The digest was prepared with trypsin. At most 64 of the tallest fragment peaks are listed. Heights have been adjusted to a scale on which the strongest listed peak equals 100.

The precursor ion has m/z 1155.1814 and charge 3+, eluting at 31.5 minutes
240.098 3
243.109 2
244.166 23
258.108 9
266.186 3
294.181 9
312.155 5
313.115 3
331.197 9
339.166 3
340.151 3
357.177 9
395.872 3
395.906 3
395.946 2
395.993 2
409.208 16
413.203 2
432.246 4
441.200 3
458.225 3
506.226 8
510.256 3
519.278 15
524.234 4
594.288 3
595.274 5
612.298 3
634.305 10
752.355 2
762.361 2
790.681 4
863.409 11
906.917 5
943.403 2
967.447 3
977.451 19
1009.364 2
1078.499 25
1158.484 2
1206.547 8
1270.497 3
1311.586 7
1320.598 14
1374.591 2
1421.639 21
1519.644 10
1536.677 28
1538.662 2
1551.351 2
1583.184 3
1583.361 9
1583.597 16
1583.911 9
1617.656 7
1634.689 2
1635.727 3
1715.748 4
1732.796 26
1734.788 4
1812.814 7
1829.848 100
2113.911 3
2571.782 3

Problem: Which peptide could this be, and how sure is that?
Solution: QEVTTASNEDTESQNPPVDTNQTNTQDSTSPK
Certainty: 99%
Next best: none

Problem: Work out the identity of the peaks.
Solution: 244.166 -> y2, 331.197 -> y3, 432.246 -> y4, 519.278 -> y5, 634.305 -> y6, 762.361 -> y7, 863.409 -> y8, 977.451 -> y9, 1078.499 -> y10, 1206.547 -> y11, 1320.598 -> y12, 1421.639 -> y13, 1536.677 -> y14, 1635.727 -> y15, 1732.796 -> y16, 1829.848 -> y17, 258.108 -> b2, 357.177 -> b3, 458.225 -> b4, 1634.689 -> b15, 595.274 -> y11-NH3++, 1519.644 -> y14-NH3, 1812.814 -> y17-NH3, 906.917 -> y17-NH3++, 240.098 -> b2-H2O, 339.166 -> b3-H2O, 340.151 -> b3-NH3, 441.200 -> b4-NH3, 612.298 -> b6-H2O, 943.403 -> b9-NH3, 1158.484 -> b11-H2O, 1617.656 -> b15-NH3, 243.109 -> internal QN, 294.181 -> internal PPV, 312.155 -> internal PVD, 409.208 -> internal PPVD, 413.203 -> internal PVDT, 510.256 -> internal PPVDT

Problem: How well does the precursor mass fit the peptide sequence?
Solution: Since the calculated m/z is 1155.1787, the error works out to +2.3 ppm.

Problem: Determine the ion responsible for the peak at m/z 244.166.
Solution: Peak at m/z 244.166, assigned y2: the last 2 residues (PK), charge 1+.

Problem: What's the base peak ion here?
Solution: Ion: y17. m/z: 1829.848. Corresponds to the last 17 residues (PPVDTNQTNTQDSTSPK), charge 1+.

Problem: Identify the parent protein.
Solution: Heat shock protein 70 (Hsp70)-4, putative (C4QFX9), residues 542 to 573 (other genes whose proteins hold it: 2).